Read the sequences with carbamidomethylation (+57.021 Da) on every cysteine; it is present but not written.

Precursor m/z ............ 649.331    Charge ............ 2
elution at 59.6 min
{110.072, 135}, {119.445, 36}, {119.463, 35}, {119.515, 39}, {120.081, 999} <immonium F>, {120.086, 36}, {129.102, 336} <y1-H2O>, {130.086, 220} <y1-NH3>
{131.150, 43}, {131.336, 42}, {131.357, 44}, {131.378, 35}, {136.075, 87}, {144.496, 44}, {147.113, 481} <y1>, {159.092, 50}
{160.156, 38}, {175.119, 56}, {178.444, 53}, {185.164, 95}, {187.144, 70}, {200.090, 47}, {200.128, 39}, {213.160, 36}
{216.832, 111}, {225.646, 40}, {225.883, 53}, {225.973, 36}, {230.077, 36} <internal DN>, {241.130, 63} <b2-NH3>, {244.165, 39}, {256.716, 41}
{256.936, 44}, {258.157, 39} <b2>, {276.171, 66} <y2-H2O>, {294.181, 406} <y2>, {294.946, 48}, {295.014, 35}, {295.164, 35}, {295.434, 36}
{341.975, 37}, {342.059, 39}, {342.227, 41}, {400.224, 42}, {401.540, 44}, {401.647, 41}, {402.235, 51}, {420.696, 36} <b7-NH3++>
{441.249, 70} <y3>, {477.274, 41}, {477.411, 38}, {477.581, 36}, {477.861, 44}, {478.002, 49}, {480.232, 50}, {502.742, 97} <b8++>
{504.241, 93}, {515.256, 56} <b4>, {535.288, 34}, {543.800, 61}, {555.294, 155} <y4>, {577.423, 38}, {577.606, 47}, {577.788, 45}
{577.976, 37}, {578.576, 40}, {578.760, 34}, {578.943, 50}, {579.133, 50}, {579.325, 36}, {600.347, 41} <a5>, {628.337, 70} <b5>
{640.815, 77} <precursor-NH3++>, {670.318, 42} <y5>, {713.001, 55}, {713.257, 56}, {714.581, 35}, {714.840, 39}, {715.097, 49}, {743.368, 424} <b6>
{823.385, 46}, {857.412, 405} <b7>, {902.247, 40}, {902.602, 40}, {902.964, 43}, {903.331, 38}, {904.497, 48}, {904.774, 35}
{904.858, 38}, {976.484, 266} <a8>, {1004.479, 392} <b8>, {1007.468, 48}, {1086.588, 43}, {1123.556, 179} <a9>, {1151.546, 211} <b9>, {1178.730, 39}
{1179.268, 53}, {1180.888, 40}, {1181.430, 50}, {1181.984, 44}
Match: TRQEIDNFFK
Est. probability: 99%
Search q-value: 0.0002 | Protein match: RNA recognition motif domain (A0A0F7SS13) | Residues: 162-171 | Protein's organism: Phaffia rhodozyma | Neutral mass: 1296.647 Da | Order not fixed by the main ion series: T1-R2, Q3-E4

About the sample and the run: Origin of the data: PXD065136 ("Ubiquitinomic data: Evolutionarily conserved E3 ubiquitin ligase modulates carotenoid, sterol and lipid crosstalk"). The origin of the sample is Phaffia rhodozyma. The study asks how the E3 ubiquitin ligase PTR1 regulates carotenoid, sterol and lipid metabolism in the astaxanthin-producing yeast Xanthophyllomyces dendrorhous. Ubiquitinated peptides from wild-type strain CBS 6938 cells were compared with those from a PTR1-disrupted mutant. Conditions of this sample: strain: CBS 6938; material: cells; time: 12 h culture; extract: K-ε-GG ubiquitin remnant peptide enrichment. Digestion of the proteins employed trypsin. Setup: Q Exactive HF-X, HCD.